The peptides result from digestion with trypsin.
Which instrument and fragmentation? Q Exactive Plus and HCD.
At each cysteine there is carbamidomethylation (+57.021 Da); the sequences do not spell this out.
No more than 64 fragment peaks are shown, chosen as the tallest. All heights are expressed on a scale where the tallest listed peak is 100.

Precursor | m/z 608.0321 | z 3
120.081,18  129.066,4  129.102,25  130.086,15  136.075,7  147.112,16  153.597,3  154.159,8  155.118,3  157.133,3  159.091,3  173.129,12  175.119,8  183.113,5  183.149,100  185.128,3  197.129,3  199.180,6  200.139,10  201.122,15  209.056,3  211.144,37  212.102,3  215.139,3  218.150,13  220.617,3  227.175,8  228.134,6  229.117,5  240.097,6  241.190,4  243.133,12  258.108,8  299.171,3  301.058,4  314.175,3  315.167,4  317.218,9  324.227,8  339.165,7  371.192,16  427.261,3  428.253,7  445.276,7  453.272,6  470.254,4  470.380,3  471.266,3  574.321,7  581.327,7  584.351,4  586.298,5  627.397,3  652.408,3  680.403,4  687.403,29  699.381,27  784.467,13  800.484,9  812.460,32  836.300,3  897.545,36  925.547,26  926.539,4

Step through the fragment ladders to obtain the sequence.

Precursor m/z = 608.0321, charge = 3+, neutral mass = 1821.074 Da.

From the C-terminus, the y series, with water plus one proton (19.018) as its origin:
y1 147.112: +128.094 = K
y2 218.150: +71.038 = A
y3 317.218: +99.068 = V
y4 445.276: +128.058 = Q
y5 574.321: +129.045 = E
y6 687.403: +113.082 = L/I
y7 800.484: +113.081 = L/I
y8 897.545: +97.061 = P
Remaining mass between the last y ion and MH+: 924.54 = residues left unassigned

b series, N-terminal end first, starting from the mass of a proton (1.007):
b2 201.122: +200.115 = tentatively L/I + S, or T + V, order unknown
b3 315.167: +114.045 = N
b4 428.253: +113.086 = L/I
b5 584.351: +156.098 = R
b6 699.381: +115.030 = D
b7 812.460: +113.079 = L/I
b8 925.547: +113.087 = L/I

Combined: [200.115]NLRDLLPLLEQVAK. These steps give only the mass of each gap. Read L as L or I.

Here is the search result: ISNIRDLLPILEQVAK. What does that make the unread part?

200.115: IS, 200.116 by calculation
Its calculated mass is 1821.072 Da, and the precursor gives 1821.074.

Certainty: 99%
Peak labels: y1 147.11 | y2 218.15 | y3 317.22 | y4 445.28 | y5 574.32 | y6 687.40 | y7 800.48 | y8 897.55 | b2 201.12 | b3 315.17 | b4 428.25 | b5 584.35 | b6 699.38 | b7 812.46 | b8 925.55 | y1-H2O 129.10 | y1-NH3 130.09 | y2-H2O 200.14 | b2-H2O 183.11 | b12-H2O^2 680.40 | a2 173.13 | a7 784.47 | LP-CO internal 183.15 | LL-CO internal 199.18 | LP internal 211.14 | LE-CO internal 215.14 | LL internal 227.18 | NI internal 228.13 | DL internal 229.12 | EQ-H2O internal 240.10 | LE internal 243.13 | EQ internal 258.11 | QVA internal 299.17 | LLP internal 324.23 | LEQ internal 371.19 | PILE internal 453.27 | SNIR internal 471.27 | PILEQ internal 581.33